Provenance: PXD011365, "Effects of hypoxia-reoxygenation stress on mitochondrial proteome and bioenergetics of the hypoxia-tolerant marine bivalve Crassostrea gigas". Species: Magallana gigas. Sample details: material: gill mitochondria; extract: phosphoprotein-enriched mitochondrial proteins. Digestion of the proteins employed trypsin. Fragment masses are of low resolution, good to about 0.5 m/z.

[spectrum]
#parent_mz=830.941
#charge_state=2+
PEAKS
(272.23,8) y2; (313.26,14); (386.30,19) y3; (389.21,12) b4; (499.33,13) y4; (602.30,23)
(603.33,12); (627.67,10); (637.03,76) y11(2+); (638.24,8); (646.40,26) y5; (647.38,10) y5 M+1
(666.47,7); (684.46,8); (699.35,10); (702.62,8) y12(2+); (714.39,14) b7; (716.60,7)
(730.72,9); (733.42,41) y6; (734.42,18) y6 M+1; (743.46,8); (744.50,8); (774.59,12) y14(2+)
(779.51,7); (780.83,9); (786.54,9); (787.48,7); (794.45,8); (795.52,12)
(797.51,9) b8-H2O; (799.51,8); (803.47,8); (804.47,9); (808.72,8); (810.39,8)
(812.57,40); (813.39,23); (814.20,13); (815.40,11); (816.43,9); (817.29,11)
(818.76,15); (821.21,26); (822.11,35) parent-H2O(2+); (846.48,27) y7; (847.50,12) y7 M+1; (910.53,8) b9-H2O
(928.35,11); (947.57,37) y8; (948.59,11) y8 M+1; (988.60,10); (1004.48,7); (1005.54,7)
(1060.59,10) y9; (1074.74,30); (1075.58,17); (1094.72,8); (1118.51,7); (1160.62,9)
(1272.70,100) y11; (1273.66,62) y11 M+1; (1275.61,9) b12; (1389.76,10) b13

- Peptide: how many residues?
  Its length is 15 residues.

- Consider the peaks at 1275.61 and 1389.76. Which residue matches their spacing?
  gap=114.15; residue=asparagine (N); residue mass=114.04

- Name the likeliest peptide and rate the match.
  #1 LSGMPDLTLSFINPR | 0.99

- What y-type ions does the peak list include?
  y2, y3, y4, y5, y6, y7, y8, y9, y11, y12 and y14.

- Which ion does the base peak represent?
  You are looking at y11 at m/z 1272.70, which corresponds to the last 11 residues (PDLTLSFINPR), charge 1+.

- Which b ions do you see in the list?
  b4, b7, b12 and b13.